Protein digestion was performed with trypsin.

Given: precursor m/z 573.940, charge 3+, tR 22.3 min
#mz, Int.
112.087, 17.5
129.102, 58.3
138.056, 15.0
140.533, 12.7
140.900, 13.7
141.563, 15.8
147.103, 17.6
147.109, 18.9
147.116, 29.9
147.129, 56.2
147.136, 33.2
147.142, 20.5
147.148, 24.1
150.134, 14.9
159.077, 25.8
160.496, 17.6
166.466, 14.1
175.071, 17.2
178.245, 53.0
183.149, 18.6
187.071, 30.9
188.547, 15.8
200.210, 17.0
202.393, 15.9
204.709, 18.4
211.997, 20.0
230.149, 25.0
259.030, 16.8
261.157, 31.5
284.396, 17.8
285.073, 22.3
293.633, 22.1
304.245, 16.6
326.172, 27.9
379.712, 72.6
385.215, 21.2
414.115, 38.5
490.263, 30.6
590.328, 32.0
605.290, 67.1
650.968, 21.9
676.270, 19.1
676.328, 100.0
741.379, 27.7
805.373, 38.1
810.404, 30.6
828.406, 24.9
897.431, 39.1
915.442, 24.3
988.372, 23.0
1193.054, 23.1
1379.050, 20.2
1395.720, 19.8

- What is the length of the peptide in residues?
  The peptide has 16 residues.

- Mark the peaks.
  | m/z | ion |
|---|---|
| 147.116 | y1 |
| 261.157 | y2 |
| 490.263 | y4 |
| 605.290 | y5 |
| 676.328 | y6 |
| 805.373 | y7 |
| 187.071 | b2 |
| 741.379 | b7 |
| 828.406 | b8 |
| 915.442 | b9 |
| 129.102 | y1-H2O |
| 810.404 | b8-H2O |
| 897.431 | b9-H2O |
| 159.077 | a2 |
| 326.172 | PID internal |

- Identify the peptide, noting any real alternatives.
  ADTKPIDSSEADQTNK, 99%

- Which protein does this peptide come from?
  DUF4982 domain-containing protein (GM539_03465, A0A6G2D105), residues 2176 to 2191.

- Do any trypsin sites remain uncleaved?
  Zero missed sites.